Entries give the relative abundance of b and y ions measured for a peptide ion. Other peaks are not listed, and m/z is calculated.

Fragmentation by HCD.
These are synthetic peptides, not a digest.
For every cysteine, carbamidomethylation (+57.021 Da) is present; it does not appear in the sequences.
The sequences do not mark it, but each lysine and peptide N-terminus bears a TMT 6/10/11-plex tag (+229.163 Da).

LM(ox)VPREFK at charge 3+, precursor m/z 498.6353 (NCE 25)
262.176, 87 "y2(2+)" / 343.254, 400 "b1" / 376.276, 724 "y1" / 421.760, 662 "b5(2+)" / 453.274, 412 "y5(2+)"
486.281, 350 "b6(2+)" / 490.290, 475 "b2" / 502.808, 275 "y6(2+)" / 523.344, 912 "y2" / 559.815, 162 "b7(2+)"
576.326, 162 "y7(2+)" / 589.358, 999 "b3" / 652.387, 912 "y3"

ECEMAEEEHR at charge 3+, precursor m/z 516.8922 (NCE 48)
156.593, 50 "y2(2+)" / 175.119, 709 "y1" / 312.178, 509 "y2" / 359.213, 559 "b1" / 441.220, 160 "y3"
519.243, 829 "b2" / 570.263, 230 "y4" / 648.286, 999 "b3" / 699.306, 160 "y5" / 770.343, 170 "y6"
779.327, 180 "b4" / 850.364, 40 "b5" / 901.383, 20 "y7"

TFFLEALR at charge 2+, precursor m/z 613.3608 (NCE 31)
175.119, 949 "y1" / 288.203, 50 "y2" / 331.218, 330 "b1" / 359.240, 809 "y3" / 478.286, 190 "b2"
488.283, 60 "y4" / 601.367, 120 "y5" / 625.355, 420 "b3" / 738.439, 430 "b4" / 748.435, 180 "y6"
867.481, 999 "b5" / 895.504, 420 "y7" / 938.518, 929 "b6" / 1051.603, 410 "b7"